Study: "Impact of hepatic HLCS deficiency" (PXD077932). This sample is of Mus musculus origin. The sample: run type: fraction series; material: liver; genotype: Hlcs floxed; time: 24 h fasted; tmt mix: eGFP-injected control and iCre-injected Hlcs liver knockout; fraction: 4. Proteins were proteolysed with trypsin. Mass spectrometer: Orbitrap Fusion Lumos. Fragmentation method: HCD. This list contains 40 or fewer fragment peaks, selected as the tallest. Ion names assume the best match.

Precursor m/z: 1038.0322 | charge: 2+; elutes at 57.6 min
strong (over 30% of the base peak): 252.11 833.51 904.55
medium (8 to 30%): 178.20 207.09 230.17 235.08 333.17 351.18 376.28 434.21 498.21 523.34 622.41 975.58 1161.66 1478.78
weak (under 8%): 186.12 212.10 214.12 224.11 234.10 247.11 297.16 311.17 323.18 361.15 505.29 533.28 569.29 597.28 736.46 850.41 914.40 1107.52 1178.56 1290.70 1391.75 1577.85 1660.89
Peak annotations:
- NV-28 internal, 186.12
- PN internal, 212.10
- NV internal, 214.12
- a2, 224.11
- cleaved tag, 230.17
- b2-18, 234.10
- b2-17, 235.08
- VM(ox) internal, 247.11
- b2, 252.11
- PNV internal, 311.17
- a3, 323.18
- b3-18, 333.17
- b3, 351.18
- NVM(ox) internal, 361.15
- y1, 376.28
- b4-64, 434.21
- b4, 498.21
- y2, 523.34
- b5-64, 533.28
- a5, 569.29
- b5, 597.28
- y3, 622.41
- y4, 736.46
- y5, 833.51
- b15(2+), 850.41
- y6, 904.55
- b8, 914.40
- y7, 975.58
- b10-64, 1107.52
- y8, 1161.66
- b11-64, 1178.56
- y9, 1290.70
- y10, 1391.75
- y11, 1478.78
- y12, 1577.85
- y13-64, 1660.89
Ranked matches:
1. HNVM(ox)VSTEWAAPNVFK(tmt) (prob. 99%)
Modifications: oxidation on M4 and a TMT 6/10/11-plex tag on K16; Error: -0.5 ppm; Share of listed intensity explained: 95%; Measured neutral mass: 2074.050 Da